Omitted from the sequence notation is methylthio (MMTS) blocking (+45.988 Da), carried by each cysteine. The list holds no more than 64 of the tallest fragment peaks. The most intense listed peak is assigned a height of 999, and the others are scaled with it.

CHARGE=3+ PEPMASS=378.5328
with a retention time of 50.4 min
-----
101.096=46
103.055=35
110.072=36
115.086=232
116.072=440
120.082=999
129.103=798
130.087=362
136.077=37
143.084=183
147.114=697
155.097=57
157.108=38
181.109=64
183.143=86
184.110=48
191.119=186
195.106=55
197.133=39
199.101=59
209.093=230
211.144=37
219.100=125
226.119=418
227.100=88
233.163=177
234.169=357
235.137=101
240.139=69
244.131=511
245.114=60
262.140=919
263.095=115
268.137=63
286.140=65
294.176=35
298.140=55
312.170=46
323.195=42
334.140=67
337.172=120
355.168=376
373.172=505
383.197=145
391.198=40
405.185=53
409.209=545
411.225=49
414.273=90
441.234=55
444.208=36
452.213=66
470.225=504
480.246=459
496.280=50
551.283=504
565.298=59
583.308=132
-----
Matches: {"DKEPLAAFDK": "99%"}
Modified residues: none | Elemental formula: C51H80N12O17 | Calculated mass: 1132.5764 Da | Precursor error: +0.1 ppm | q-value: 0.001 | Measured neutral mass: 1132.577 Da | Order taken from the database: D1-K2
Peak labels: 120.082 = Imm-F; 129.103 = y1-H2O; 130.087 = y1-NH3; 147.114 = y1; 211.144 = internal PL; 226.119 = b2-H2O; 227.100 = b2-NH3; 244.131 = b2; 245.114 = y2-NH3; 262.140 = y2; 334.140 = internal AFD; 373.172 = b3; 391.198 = y3-H2O; 409.209 = y3; 411.225 = internal EPLA; 452.213 = b4-H2O; 470.225 = b4; 480.246 = y4; 551.283 = y5; 565.298 = b5-H2O; 583.308 = b5

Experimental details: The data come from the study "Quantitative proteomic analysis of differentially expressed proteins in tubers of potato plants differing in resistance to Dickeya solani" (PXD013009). Sample from Solanum tuberosum. Lyophilized tuber tissue solubilized in ammonium bicarbonate/SDS, acetone precipitated, Lys-C and trypsin digested; nanoACQUITY BEH C18 nano-LC (5-35% acetonitrile, 180 min) coupled to Q Exactive, data-dependent MS/MS. The peptides come from proteins digested with trypsin. The mass spectrometer was Q Exactive.